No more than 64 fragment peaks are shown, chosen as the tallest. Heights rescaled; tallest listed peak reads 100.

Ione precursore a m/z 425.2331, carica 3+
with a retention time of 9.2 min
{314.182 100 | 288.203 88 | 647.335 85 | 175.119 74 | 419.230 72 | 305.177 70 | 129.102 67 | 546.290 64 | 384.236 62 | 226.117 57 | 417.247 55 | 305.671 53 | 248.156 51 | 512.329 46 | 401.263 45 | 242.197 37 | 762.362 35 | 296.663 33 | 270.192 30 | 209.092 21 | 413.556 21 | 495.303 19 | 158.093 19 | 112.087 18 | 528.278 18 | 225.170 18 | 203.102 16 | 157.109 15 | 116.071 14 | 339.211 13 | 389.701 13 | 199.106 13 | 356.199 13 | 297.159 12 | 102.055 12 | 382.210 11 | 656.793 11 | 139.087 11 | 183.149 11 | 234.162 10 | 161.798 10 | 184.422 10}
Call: RLNKDTEEIR (0.99)
Mods: none | Chemical formula: C52H92N18O19 | Backbone bonds with an ion: 8 of 9 | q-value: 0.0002 | Observed mass: 1272.677 Da | Residues whose order the peaks leave open: R1-L2
Annotated peaks: imm. E 102.055, imm. R-NH3 112.087, y1-H2O 157.109, y1-NH3 158.093, y1 175.119, a2 242.197, b4-NH3^2+ 248.156, b2 270.192, y2 288.203, b5-H2O^2+ 305.177, b5-NH3^2+ 305.671, b5^2+ 314.182, b3 384.236, y3 417.247, p-H2O^3+ 419.230, b4-NH3 495.303, b4 512.329, y4-H2O 528.278, y4 546.290, y5 647.335, y6 762.362

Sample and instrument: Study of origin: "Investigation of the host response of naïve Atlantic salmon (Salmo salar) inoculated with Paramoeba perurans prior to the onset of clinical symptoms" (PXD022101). The sample comes from Salmo salar. Recorded for this sample: material: blood serum. Proteolysis: trypsin. MS2 spectra: HCD, acquired on Q Exactive.